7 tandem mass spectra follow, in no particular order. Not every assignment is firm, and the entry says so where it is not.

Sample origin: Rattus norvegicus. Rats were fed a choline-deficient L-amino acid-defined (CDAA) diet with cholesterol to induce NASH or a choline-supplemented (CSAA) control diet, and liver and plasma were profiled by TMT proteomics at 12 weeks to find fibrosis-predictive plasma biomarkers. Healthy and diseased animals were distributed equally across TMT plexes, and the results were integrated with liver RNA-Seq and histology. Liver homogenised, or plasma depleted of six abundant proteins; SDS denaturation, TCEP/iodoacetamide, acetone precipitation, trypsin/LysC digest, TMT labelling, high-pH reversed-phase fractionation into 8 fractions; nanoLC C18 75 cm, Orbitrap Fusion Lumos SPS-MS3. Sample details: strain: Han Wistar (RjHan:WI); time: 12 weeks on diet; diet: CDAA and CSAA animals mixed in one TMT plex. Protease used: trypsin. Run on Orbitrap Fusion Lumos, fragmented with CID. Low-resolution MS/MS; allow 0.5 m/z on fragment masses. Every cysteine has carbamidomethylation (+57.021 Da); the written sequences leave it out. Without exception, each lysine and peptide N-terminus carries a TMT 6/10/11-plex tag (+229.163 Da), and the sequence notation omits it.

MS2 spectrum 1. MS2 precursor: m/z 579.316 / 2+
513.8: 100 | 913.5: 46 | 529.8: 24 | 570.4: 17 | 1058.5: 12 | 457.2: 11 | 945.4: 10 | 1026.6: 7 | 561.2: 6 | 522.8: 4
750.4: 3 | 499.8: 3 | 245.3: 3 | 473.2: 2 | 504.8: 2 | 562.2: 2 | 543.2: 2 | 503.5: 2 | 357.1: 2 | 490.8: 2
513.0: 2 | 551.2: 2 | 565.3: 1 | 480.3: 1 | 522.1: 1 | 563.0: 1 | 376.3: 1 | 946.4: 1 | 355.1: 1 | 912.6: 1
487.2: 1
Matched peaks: 245.3: y2, 750.4: b4, 913.5: b5, 1026.6: b6, 570.4: precursor-18^2
Candidates, best first: {"YELDYIL": 0.85, "another sequence or form": 0.15}
Formula: C53[13C]4H85N8[15N]O16
Explained intensity: 28%
Bonds covered: 3 of 6
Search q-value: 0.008
Protein: Splicing factor 3B subunit 1 (Sf3b1, G3V7T6)
Order taken from the database: Y1-D4

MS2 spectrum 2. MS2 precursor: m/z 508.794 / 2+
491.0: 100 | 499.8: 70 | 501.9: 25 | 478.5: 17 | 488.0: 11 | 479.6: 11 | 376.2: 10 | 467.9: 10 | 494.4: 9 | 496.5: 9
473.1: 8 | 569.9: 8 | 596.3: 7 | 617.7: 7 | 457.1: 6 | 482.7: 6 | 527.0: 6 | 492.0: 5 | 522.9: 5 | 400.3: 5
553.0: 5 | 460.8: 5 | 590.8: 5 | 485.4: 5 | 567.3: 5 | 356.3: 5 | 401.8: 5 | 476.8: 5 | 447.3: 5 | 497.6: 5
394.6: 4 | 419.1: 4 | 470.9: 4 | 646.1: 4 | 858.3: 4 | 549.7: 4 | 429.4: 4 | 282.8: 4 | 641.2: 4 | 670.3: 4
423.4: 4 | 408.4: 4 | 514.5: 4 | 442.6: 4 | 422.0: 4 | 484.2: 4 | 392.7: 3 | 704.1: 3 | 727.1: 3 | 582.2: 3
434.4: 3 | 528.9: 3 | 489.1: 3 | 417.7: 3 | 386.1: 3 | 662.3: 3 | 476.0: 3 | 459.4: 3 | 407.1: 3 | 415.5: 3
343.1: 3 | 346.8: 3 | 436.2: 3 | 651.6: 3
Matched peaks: none
Candidates, best first: no reliable match

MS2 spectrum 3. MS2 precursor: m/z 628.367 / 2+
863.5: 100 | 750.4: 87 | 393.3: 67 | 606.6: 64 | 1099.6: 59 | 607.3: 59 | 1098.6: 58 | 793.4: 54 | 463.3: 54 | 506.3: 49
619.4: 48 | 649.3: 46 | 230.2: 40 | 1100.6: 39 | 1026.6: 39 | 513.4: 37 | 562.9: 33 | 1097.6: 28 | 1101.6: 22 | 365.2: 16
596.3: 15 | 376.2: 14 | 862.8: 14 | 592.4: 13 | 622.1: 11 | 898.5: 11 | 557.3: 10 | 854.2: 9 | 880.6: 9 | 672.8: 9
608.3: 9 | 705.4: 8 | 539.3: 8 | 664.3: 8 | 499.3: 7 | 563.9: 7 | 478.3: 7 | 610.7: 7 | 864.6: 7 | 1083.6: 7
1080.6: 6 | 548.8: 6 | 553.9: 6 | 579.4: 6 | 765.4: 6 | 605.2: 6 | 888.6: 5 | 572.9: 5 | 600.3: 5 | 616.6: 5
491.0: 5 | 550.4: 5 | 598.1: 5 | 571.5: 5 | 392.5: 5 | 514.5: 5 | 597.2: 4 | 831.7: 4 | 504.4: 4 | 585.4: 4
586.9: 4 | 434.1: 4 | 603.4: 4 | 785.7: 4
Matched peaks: none
Candidates, best first: not identified

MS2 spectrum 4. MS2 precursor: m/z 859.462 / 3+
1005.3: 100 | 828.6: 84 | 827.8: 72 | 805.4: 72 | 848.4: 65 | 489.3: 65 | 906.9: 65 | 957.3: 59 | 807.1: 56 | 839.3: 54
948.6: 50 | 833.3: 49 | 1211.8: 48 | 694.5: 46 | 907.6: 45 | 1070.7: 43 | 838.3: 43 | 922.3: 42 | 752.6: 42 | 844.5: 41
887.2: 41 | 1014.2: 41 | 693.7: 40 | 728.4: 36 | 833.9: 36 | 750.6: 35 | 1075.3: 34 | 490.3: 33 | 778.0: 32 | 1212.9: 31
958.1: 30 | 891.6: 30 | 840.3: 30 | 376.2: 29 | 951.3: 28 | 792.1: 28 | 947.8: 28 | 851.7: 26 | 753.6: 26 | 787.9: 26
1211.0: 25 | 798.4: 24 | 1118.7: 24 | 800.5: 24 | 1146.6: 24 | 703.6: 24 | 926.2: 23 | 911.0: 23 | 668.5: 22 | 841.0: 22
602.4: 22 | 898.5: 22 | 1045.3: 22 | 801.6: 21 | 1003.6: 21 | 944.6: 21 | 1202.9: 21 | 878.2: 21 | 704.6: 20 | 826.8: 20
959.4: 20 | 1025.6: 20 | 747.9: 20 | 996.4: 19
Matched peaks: none
Candidates, best first: unidentified

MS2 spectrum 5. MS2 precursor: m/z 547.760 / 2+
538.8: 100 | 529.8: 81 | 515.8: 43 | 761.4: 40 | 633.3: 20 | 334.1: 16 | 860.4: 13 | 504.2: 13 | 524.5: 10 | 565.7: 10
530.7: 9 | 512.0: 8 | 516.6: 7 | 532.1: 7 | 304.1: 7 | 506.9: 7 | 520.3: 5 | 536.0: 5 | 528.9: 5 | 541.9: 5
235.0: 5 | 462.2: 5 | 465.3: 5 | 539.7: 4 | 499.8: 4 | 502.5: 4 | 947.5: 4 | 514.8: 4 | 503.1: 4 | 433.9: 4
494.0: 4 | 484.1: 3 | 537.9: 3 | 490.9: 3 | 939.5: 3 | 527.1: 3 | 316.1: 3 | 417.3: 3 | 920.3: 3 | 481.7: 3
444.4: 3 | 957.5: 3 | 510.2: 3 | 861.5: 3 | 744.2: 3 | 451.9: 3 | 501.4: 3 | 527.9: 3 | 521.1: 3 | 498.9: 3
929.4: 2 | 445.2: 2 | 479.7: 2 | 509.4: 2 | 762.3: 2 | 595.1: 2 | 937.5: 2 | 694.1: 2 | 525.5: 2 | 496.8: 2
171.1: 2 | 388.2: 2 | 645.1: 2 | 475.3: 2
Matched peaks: none
Candidates, best first: unknown

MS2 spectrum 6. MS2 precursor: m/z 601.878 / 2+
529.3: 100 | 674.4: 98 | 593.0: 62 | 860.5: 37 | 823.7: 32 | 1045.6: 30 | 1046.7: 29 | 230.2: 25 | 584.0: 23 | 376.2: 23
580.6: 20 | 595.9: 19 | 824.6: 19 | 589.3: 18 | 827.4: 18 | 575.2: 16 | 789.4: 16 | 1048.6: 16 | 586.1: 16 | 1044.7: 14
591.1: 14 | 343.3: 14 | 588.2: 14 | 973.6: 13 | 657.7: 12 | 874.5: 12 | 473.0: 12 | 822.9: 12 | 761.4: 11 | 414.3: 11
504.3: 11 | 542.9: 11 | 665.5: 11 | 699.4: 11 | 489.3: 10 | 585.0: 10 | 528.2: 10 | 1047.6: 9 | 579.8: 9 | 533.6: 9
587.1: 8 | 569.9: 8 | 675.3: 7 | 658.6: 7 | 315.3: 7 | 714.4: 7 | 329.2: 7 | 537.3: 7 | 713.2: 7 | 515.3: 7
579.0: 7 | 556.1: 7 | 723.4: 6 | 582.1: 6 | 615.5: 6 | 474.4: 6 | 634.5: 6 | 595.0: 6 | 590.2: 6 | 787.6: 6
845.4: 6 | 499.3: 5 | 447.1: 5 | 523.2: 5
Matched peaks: 376.2: y1, 504.3: y2, 674.4: y4, 789.4: y5, 860.5: y6, 343.3: b1, 414.3: b2, 529.3: b3, 699.4: b5, 827.4: b6, 315.3: a1, 593.0: precursor-18^2, 675.3: y4 M+1
Candidates, best first: {"LADGLQK": 0.75, "another sequence or form": 0.25}

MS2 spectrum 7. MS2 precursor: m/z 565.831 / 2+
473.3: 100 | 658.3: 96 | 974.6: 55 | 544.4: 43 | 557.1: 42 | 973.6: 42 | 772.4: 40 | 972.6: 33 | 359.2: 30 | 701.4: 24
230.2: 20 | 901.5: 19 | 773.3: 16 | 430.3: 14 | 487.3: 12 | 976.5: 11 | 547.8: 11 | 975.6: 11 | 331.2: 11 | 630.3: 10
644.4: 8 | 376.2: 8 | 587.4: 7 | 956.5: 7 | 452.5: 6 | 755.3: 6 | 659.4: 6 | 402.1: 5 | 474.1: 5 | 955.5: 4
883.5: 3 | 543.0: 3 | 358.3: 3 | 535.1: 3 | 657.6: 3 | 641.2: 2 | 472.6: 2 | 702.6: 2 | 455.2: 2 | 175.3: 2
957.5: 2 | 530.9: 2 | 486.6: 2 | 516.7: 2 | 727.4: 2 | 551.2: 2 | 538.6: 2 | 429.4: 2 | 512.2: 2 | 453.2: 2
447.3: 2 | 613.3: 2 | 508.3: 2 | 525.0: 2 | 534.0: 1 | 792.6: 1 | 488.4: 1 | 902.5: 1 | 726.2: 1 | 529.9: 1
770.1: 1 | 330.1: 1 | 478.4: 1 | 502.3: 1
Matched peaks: 376.2: y1, 473.3: y2, 587.4: y3, 644.4: y4, 701.4: y5, 772.4: y6, 359.2: b1, 430.3: b2, 487.3: b3, 544.4: b4, 658.3: b5, 358.3: y1-18, 455.2: y2-18, 641.2: b5-17, 331.2: a1, 402.1: a2, 630.3: a5, 557.1: precursor-18^2, 474.1: y2 M+1, 488.4: b3 M+1, 659.4: b5 M+1, 702.6: y5 M+1, 773.3: y6 M+1
Candidates, best first: {"EAGGNPK": 0.90}
Formula: C43[13C]8H85N11[15N]2O15
Explained intensity: 64%
Bonds covered: 6 of 6
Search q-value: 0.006
Order taken from the database: none